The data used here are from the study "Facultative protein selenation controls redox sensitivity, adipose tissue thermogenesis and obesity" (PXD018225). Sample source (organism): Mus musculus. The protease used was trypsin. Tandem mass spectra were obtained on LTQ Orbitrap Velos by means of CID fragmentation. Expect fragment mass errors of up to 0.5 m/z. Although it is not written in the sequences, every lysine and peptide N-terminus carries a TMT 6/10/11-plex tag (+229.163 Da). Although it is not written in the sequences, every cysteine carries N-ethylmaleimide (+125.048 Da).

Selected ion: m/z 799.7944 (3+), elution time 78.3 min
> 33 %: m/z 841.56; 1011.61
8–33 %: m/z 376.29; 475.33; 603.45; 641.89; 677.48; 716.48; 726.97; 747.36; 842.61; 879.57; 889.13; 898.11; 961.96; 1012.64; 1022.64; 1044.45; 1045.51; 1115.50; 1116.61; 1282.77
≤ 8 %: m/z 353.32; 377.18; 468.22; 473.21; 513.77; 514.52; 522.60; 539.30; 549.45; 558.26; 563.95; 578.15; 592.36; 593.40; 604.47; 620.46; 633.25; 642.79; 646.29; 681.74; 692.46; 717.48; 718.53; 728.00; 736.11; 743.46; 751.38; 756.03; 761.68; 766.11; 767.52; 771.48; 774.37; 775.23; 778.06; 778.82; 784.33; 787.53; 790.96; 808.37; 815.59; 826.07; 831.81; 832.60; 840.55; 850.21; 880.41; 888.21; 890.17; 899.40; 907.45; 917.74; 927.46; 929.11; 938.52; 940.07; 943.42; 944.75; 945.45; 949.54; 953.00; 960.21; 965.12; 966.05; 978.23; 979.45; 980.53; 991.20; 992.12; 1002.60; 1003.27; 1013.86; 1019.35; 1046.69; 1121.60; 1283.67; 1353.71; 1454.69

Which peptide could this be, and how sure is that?
DGLMTPTVAPNGAQVLQVK
How sure: 0.99

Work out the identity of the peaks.
376.29 y1, 377.18 y1 M+1, 475.33 y2, 593.40 y9++, 603.45 y3, 604.47 y3 M+1, 641.89 y10++, 646.29 b4, 677.48 y11++, 716.48 y4, 717.48 y4 M+1, 726.97 y12++, 747.36 b5, 815.59 y5, 826.07 y14++, 841.56 b15++, 889.13 b16-H2O++, 898.11 b16++, 927.46 b7-H2O, 945.45 b7, 961.96 b17++, 1011.61 b18++, 1044.45 b8, 1045.51 b8 M+1, 1115.50 b9, 1116.61 b9 M+1, 1282.77 y10, 1283.67 y10 M+1, 1353.71 y11, 1454.69 b13

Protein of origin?
Retrotransposon-derived protein PEG10 (Peg10, Q7TN75), residues 814 to 832.

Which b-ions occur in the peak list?
b4, b5, b7, b8, b9, b13, b15, b16, b17 and b18.

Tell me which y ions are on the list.
y1, y2, y3, y4, y5, y9, y10, y11, y12 and y14.

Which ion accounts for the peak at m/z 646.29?
At m/z 646.29 the ion is b4, which denotes the first 4 residues (DGLM), charge 1+.